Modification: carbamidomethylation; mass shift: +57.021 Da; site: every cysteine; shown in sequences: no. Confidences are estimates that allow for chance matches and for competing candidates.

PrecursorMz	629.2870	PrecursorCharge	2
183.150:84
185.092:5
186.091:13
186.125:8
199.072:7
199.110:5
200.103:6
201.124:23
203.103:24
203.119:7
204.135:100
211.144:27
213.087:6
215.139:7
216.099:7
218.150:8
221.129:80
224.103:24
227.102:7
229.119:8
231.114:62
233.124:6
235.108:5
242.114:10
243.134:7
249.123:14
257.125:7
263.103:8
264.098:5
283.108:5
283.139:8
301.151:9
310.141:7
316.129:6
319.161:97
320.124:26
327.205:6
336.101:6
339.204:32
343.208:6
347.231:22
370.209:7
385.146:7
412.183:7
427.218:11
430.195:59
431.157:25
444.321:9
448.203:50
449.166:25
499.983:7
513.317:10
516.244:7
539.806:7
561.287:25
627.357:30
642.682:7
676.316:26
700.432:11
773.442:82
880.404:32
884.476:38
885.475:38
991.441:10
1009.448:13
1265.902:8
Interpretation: FTEGFDIEN(deam)GK 0.99
Elemental formula: C56H80N12O21
Theoretical neutral mass: 1256.5561 Da
Precursor mass error: +2.7 ppm
Bonds covered: 7 of 10
Order taken from the database: F1-T2, G4-F5, G10-K11
Assignments:
y(2)-H2O+ 186.13
internal DI-CO 201.12
y(2)+ 204.14
internal IE-CO 215.14
a(2)+ 221.13
internal DI 229.12
b(2)-H2O+ 231.11
internal FD-CO 235.11
internal IE 243.13
b(2)+ 249.12
internal FD 263.10
y(3)-H2O+ 301.15
y(3)+ 319.16
internal GFD 320.12
y(4)-H2O+ 430.20
y(4)+ 448.20
internal EGFD 449.17
y(5)+ 561.29
y(6)+ 676.32
y(8)+ 880.40
y(9)-H2O+ 991.44
y(9)+ 1009.45

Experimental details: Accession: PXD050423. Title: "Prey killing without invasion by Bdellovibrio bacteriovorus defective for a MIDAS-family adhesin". Conditions of this sample: organism: Escherichia coli prey with Bdellovibrio bacteriovorus predator; strain: B. bacteriovorus HD100 Δbd0875 on E. coli S17-1; material: empty bdelloplasts enriched by Percoll gradient; genotype: predator deletion of bd0875 (MIDAS adhesin). Protease for the digest: trypsin. Mass spectrometer: Q Exactive. Fragmentation method: HCD.